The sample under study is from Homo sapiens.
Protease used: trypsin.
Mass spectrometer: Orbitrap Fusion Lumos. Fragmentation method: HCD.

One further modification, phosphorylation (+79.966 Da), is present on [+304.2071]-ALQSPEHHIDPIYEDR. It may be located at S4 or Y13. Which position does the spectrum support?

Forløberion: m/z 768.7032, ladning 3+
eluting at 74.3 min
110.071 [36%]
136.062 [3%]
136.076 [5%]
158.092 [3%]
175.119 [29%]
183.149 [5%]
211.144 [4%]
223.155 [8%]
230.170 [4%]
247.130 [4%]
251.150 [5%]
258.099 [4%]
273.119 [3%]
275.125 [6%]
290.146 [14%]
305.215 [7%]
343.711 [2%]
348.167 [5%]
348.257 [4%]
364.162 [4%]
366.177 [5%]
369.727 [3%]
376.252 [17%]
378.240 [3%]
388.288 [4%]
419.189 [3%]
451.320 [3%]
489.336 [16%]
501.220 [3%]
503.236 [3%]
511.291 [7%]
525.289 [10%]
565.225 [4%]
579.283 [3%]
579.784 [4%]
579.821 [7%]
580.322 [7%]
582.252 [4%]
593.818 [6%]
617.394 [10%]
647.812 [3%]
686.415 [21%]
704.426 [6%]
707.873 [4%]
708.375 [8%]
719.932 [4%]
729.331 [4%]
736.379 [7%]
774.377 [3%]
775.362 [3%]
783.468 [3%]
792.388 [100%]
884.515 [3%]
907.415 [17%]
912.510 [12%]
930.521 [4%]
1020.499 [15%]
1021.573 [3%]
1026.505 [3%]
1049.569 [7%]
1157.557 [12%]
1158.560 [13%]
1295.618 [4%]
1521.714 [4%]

Evidence: y_6 at 792.388, y_7 at 907.415 and y_8 at 1020.499. Fits S4. Does not fit Y13. Modified at S4: [+304.2071]-ALQS[+79.9663]PEHHIDPIYEDR.

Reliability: 99%
Explained peaks:
H immonium 110.071
Y immonium 136.076
y_1-NH3 158.092
y_1 175.119
int(PI-CO) 183.149
int(PI) 211.144
int(HI-CO) 223.155
int(HH-CO) 247.130
int(HI) 251.150
y_2-NH3 273.119
int(HH) 275.125
y_2 290.146
intact tag 305.215
a_1 348.257
int(PEH) 364.162
int(HID) 366.177
b_1 376.252
y_3 419.189
b_2 489.336
int(PEHH) 501.220
int(HHID) 503.236
b_7-H3PO4 2+ 525.289
y_4-NH3 565.225
y_9 2+ 579.283
y_4 582.252
b_8-H3PO4 2+ 593.818
b_3 617.394
y_10 2+ 647.812
b_4-H3PO4 686.415
b_10-H3PO4 2+ 707.873
int(PEHHID) 729.331
y_6-H2O 774.377
y_6-NH3 775.362
b_5-H3PO4 783.468
y_6 792.388
y_7 907.415
b_6-H3PO4 912.510
y_8 1020.499
b_7-H3PO4 1049.569
y_9 1157.557
y_9 isotope 1158.560